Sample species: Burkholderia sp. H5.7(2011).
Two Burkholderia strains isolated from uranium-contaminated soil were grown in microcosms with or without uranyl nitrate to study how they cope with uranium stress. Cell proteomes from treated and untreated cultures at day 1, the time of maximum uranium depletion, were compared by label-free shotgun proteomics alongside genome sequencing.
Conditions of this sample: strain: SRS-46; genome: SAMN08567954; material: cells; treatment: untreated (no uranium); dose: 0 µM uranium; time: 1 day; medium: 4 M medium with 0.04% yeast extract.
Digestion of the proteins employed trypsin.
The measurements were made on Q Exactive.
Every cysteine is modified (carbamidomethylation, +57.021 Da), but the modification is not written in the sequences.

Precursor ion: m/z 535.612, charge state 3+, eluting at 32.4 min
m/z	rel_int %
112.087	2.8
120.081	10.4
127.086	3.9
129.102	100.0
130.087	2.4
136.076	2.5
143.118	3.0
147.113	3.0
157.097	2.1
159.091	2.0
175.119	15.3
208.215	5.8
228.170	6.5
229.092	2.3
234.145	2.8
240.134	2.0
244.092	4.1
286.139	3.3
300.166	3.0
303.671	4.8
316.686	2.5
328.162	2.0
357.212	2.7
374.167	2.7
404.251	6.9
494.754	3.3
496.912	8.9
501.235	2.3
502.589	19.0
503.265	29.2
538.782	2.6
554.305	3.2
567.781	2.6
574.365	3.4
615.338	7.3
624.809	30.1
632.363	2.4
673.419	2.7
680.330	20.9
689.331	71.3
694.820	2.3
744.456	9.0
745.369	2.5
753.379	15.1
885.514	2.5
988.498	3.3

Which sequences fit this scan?
1) VKENEPFEVAMRR 99%

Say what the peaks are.
689.331 y11^2, 624.809 y10^2, 503.265 y8^2, 502.589 y12^3, 175.119 y1, 753.379 y12^2, 120.081 imm F, 615.338 y5-NH3, 228.170 b2, 244.092 int(EN), 988.498 y8-NH3, 494.754 y8-NH3^2, 112.087 imm R-NH3, 374.167 int(EPF), 357.212 b3, 316.686 y5^2, 632.363 y5
Likely also present: GGNVAAATLIGK (2+), giving 147.113 y1, 229.092 b3, 328.162 b4, 673.419 y7, 744.456 y8